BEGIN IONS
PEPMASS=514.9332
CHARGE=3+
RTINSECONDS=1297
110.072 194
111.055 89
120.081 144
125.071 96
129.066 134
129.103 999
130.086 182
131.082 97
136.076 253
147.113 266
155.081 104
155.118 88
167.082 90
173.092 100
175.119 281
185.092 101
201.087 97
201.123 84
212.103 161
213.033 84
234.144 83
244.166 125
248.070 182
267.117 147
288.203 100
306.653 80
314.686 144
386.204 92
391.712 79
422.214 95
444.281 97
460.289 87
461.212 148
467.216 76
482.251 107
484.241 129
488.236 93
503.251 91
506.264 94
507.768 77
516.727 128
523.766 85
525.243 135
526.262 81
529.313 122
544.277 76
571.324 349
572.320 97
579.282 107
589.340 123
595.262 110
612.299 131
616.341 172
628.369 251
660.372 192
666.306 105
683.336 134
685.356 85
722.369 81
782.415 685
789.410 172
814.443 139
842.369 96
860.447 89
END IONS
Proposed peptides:
- [Delta:H(2)C(2)]-KDDVQAAEAEANKK [90%]
Modifications: an acetaldehyde adduct on the N-terminus
Calculated monoisotopic mass: 1541.7685 Da
Error: +6.0 ppm
Intensity explained: 34%
Cleavages seen: 8 of 13
Protein match: Neuromodulin (GAP43, P17677)
Protein's organism: Homo sapiens
Measured neutral mass: 1541.778 Da
What each peak is: y1-H2O 129.103, y1-NH3 130.086, y1 147.113, b1 155.118, b5^2 306.653, y7-H2O^2 386.204, y8-NH3^2 422.214, y4 460.289, b4-NH3 467.216, b4 484.241, y5-H2O 571.324, b5 612.299, y6 660.372, b6-NH3 666.306, b6 683.336, y7 789.410, y8 860.447

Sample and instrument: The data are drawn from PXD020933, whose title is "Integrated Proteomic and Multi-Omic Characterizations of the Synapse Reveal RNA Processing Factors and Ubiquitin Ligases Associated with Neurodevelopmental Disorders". The study covers Homo sapiens and Mus musculus. Sample conditions: strain: hiPSC-derived induced neurons; material: induced neurons; time: 3 weeks; extract: postsynaptic density fraction. Digestion protease: trypsin. Acquisition: HCD on Q Exactive.